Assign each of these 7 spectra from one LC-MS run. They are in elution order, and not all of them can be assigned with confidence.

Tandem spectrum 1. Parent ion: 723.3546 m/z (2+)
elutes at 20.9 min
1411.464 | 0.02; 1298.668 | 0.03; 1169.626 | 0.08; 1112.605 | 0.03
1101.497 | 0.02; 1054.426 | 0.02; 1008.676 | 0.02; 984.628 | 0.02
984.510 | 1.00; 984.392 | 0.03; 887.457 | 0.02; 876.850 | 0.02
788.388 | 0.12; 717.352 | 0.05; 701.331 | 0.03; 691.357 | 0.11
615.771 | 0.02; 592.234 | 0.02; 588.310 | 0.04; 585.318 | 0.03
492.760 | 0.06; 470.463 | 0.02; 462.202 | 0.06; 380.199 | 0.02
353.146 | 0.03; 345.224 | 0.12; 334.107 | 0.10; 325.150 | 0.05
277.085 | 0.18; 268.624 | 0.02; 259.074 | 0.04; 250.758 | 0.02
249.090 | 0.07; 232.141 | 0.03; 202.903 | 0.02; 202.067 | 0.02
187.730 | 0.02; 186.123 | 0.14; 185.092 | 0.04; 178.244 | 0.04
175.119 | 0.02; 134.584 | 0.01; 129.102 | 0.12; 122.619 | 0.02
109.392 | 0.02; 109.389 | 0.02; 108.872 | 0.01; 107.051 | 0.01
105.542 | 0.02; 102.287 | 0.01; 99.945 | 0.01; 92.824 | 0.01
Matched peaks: y1 175.119, int(GK) 186.123, y2 232.141, a2 249.090, b2-H2O 259.074, b2 277.085, b3 334.107, y3 345.224, b4 462.202, y9^2 492.760, y11^2 585.318, y5 588.310, precursor-CH4SO^2 691.357, y6 717.352, y7 788.388, y8 887.457, y9 984.510, b10 1101.497, y10 1112.605, y11 1169.626, y12 1298.668
Proposed peptide: M[Oxidation]EGKPVAEQDIGR
ID confidence: firm, 99%
Competing matches: none close
PTMs: oxidation on M1
Molecular formula: C59H100N18O22S
Error: -2.3 ppm
Cleavages seen: 11 of 12

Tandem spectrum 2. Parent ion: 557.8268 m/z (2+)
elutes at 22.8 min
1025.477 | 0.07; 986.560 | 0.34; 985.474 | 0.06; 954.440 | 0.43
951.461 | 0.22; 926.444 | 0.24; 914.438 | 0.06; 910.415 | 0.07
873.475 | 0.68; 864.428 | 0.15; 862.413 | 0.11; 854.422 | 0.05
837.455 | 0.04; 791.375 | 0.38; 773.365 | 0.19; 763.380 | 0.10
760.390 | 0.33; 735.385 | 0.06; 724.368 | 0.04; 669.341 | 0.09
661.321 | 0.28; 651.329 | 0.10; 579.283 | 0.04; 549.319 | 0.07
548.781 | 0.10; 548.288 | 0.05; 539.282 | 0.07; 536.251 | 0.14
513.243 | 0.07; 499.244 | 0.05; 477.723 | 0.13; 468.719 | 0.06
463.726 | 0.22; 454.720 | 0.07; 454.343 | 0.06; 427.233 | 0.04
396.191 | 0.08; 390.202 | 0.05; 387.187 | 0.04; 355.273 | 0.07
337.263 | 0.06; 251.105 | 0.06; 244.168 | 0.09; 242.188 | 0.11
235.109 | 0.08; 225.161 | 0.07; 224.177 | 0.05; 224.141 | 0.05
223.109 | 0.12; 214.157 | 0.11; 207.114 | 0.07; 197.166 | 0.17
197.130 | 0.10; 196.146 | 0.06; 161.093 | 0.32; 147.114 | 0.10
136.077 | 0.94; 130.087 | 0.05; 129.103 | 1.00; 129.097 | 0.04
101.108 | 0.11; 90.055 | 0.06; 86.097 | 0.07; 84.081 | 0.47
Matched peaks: K-NH3 immonium 84.081, L/I immonium 86.097, a1 101.108, y1-H2O 129.103, y1-NH3 130.087, y1 147.114, b2-H2O 224.177, b2-NH3 225.161, b2 242.188, b3-H2O 337.263, b3 355.273, y3 390.202, b4 454.343, precursor-NH3^2 549.319, y5 661.321, y6 760.390, y7 873.475, y8 986.560
Proposed peptide: KLLVE[Methyl]QNEK
ID confidence: fair, 65%
Competing matches: KLLVEQNE[Methyl]K, speculative, 20%

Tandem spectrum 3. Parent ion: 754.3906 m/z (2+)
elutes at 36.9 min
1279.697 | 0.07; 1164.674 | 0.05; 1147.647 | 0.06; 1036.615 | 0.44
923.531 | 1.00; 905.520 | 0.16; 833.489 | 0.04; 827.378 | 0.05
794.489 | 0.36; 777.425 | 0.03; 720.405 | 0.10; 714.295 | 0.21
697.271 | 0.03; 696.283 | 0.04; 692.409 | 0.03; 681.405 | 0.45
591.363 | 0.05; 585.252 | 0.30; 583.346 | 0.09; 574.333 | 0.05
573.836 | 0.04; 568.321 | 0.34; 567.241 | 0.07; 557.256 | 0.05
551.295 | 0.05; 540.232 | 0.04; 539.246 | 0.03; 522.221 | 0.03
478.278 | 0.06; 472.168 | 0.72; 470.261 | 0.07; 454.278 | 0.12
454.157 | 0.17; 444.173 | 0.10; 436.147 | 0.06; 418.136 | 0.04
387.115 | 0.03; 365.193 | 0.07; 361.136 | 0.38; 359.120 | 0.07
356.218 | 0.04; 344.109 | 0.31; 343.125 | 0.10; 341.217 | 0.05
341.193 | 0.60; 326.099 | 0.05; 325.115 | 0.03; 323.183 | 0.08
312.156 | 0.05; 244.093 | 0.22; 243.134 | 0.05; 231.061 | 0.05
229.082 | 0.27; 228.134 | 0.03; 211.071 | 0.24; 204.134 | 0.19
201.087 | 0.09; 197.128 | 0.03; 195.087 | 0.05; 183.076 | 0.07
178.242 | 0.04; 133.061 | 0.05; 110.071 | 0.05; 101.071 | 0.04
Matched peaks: Q immonium 101.071, H immonium 110.071, int(HG) 195.087, a2 201.087, y2 204.134, b2-H2O 211.071, int(IN) 228.134, b2 229.082, int(DD) 231.061, int(IE) 243.134, int(DQ) 244.093, y3-H2O 323.183, b3-H2O 326.099, y3 341.193, int(IIN) 341.217, b3 344.109, int(IEI) 356.218, int(DDQ) 359.120, int(NIH) 365.193, a4 444.173, b4-H2O 454.157, y4 454.278, int(EIIN) 470.261, b4 472.168, int(INIH) 478.278, y5-NH3 551.295, a5 557.256, b5-H2O 567.241, y5 568.321, y10-H2O^2 573.836, y10-NH3^2 574.333, b5 585.252, y6 681.405, b6-H2O 696.283, b6-NH3 697.271, b6 714.295, y7 794.489, b7 827.378, y8-H2O 905.520, y8 923.531, y9 1036.615, y10-NH3 1147.647, y10 1164.674, y11 1279.697
Proposed peptide: [Acetyl]-ADDQIEIINIHGK
ID confidence: fair, 75%
Competing matches: none close

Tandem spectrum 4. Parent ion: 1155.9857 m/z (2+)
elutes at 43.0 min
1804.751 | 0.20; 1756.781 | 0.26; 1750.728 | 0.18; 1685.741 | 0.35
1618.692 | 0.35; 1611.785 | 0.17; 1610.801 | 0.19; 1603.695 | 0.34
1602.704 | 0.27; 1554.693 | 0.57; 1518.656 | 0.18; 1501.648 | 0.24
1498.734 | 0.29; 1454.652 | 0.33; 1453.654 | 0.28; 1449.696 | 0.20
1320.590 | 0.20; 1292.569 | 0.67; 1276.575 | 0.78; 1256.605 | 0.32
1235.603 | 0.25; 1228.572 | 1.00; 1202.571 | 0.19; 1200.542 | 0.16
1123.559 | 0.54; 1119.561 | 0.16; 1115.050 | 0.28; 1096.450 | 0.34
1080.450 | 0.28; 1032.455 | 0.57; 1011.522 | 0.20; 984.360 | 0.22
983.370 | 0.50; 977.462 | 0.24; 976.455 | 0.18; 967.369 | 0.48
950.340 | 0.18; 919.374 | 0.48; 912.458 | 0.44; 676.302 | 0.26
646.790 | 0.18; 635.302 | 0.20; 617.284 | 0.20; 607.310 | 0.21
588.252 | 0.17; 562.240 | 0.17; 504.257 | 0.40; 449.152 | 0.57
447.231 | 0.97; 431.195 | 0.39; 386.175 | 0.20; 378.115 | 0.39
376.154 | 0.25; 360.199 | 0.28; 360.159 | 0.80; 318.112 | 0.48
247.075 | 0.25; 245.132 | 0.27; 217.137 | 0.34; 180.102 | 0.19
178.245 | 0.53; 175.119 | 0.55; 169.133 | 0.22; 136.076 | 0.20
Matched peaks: y1 175.119, a2 217.137, b2 245.132, int(DMA) 318.112, b3 360.159, y4 360.199, int(MDM) 378.115, y5 447.231, int(MDMA) 449.152, b5 562.240, y7 676.302, y9-NH3 950.340, y9 967.369, y10 1080.450, y12 1276.575, y15 1501.648, y16 1602.704, y16+i 1603.695, y17-CH4SO 1685.741, y18-CH4SO 1756.781
Proposed peptide: IMDMAM[Oxidation]TN[Ammonia-loss]GAPVIC[Carbamidomethyl]MNDSGGAR
ID confidence: tentative, 60%
Competing matches: IMDMAMTN[Ammonia-loss]GAPVIC[Carbamidomethyl]M[Oxidation]NDSGGAR, speculative, 10%

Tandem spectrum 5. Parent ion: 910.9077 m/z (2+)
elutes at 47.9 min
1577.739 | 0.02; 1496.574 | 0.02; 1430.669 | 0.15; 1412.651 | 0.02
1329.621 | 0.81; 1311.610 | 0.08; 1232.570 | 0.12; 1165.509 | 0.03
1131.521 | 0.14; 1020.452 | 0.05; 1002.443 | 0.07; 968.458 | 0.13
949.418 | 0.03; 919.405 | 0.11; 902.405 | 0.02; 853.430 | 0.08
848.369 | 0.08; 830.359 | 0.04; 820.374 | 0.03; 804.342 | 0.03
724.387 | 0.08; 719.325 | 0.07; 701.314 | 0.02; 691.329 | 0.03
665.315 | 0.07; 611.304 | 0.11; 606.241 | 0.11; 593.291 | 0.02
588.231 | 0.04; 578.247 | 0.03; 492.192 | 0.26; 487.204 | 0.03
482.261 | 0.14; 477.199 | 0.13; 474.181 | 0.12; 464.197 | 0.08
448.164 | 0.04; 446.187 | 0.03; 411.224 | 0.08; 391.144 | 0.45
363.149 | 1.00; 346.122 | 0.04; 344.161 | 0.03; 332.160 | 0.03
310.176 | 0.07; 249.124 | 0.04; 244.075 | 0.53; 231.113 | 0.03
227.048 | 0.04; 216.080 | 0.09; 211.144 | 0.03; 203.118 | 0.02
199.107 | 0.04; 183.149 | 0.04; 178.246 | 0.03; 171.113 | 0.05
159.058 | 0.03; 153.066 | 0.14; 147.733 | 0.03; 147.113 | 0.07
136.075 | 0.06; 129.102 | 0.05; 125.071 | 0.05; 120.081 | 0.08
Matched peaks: F immonium 120.081, y1-H2O 129.102, Y immonium 136.075, y1 147.113, a1 159.058, int(TP-CO) 171.113, int(TP) 199.107, a2 216.080, int(FT-H2O) 231.113, b2 244.075, int(FT) 249.124, y2 310.176, a3 363.149, b3 391.144, y3 411.224, a4 464.197, b4-H2O 474.181, int(PTYD) 477.199, y4 482.261, int(DELE) 487.204, b4 492.192, y5-H2O 593.291, int(PTYDE) 606.241, y5 611.304, y11^2 665.315, int(PTYDEL) 719.325, y6 724.387, y7 853.430, y8 968.458, y9 1131.521, y10 1232.570, y11-H2O 1311.610, y11 1329.621, y12-H2O 1412.651, y12 1430.669, y13 1577.739
Proposed peptide: [Delta:H(2)C(2)]-C[Carbamidomethyl]GFTPTYDELEATYK
ID confidence: good, 90%
Competing matches: none close
PTMs: an acetaldehyde adduct on the N-terminus and carbamidomethylation on C1
Error: +1.9 ppm
Cleavages seen: 13 of 14

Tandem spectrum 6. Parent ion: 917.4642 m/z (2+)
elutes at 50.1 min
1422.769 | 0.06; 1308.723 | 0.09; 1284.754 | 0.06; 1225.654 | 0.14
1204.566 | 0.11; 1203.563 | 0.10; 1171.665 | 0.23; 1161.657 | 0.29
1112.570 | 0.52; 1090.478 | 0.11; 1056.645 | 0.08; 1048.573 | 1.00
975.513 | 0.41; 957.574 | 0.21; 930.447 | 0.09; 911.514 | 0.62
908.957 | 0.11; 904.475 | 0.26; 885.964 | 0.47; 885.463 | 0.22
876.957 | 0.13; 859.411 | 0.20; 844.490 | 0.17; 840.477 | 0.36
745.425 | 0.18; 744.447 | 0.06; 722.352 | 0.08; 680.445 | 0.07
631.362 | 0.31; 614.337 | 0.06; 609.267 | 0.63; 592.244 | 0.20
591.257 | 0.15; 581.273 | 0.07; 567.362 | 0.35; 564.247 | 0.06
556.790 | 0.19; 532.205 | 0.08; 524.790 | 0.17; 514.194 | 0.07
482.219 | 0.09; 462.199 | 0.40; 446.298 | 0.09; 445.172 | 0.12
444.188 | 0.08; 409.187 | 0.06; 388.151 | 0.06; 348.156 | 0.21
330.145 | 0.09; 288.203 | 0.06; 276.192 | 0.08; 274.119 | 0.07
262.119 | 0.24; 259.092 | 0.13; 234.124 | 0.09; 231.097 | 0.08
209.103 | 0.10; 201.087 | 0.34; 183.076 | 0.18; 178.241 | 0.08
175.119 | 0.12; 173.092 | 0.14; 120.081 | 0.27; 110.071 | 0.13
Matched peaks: H immonium 110.071, F immonium 120.081, a2 173.092, y1 175.119, b2-H2O 183.076, b2 201.087, int(HA) 209.103, int(FN-CO) 234.124, int(FN) 262.119, y2 288.203, b3-H2O 330.145, b3 348.156, int(FNF) 409.187, b4-H2O 444.188, b4-NH3 445.172, b4 462.199, int(IHAC[Carbamidomethyl]) 482.219, y9-CH4SO^2 524.790, y9^2 556.790, y5-CH4SO 567.362, a5 581.273, b5-H2O 591.257, b5-NH3 592.244, b5 609.267, y5-NH3 614.337, y5 631.362, y6-CH4SO 680.445, b6 722.352, y6 744.447, y7-CH4SO 840.477, b7 859.411, precursor-CH4SO^2 885.463, y7 904.475, y8-CH4SO 911.514, b8 930.447, y8 975.513, y9-CH4SO 1048.573, b9 1090.478, y9 1112.570, y10-CH4SO 1161.657, b10 1203.563, b10+i 1204.566, y10 1225.654, y11-CH4SO 1308.723, y12-CH4SO 1422.769
Proposed peptide: [Acetyl]-SAFNFIHAC[Carbamidomethyl]IPVM[Oxidation]LR
ID confidence: fair, 75%
Competing matches: none close

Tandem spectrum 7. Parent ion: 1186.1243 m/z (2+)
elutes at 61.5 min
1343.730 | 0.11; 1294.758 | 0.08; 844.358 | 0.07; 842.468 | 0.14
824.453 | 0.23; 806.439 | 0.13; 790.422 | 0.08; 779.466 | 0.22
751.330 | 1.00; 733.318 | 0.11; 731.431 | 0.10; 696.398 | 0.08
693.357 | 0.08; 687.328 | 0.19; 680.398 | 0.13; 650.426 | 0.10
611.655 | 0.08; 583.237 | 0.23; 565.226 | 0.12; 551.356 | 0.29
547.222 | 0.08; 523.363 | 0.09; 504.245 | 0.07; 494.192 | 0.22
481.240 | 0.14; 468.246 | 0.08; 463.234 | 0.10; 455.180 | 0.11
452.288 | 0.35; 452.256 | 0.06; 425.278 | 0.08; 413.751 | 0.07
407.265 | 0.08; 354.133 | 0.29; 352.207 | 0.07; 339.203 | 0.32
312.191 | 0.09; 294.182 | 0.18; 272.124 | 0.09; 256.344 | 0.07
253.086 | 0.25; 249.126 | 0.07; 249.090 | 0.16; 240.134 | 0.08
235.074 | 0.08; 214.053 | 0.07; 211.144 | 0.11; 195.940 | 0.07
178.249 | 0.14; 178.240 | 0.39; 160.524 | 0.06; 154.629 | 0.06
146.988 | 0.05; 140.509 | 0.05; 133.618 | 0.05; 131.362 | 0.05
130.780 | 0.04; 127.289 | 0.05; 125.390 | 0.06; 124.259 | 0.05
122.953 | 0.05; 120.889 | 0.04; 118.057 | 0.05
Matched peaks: y2-H2O 235.074, int(PAA) 240.134, y2 253.086, b3-H2O 272.124, int(PLT-H2O) 294.182, int(PLT) 312.191, int(QPL) 339.203, y3 354.133, int(PLTL) 425.278, int(LPLQ) 452.288, y4 455.180, y5-H2O 494.192, int(PLQLV) 551.356, y6-H2O 565.226, y6 583.237, int(PLQLVV) 650.426, y8-CH4SO 687.328, y8-H2O 733.318, y8 751.330, b8-H2O 824.453, b8 842.468
Proposed peptide: STTQPLTLPLQLVVEPAAGTTM[Oxidation]S
ID confidence: good, 90%
Competing matches: none close
PTMs: oxidation on M22
Molecular formula: C103H175N25O36S
Error: -0.5 ppm
Cleavages seen: 6 of 22

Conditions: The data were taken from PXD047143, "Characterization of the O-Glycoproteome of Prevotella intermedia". The biological material was derived from Prevotella intermedia ATCC 25611 = DSM 20706. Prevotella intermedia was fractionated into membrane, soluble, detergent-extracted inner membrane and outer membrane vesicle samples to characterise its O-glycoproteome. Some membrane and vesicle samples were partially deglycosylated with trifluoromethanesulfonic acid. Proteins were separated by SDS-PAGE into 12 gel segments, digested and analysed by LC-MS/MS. Recorded for this sample: strain: ATCC 25611. Enzyme: trypsin. The instrument in this experiment was Orbitrap Fusion Lumos; ions were fragmented by HCD.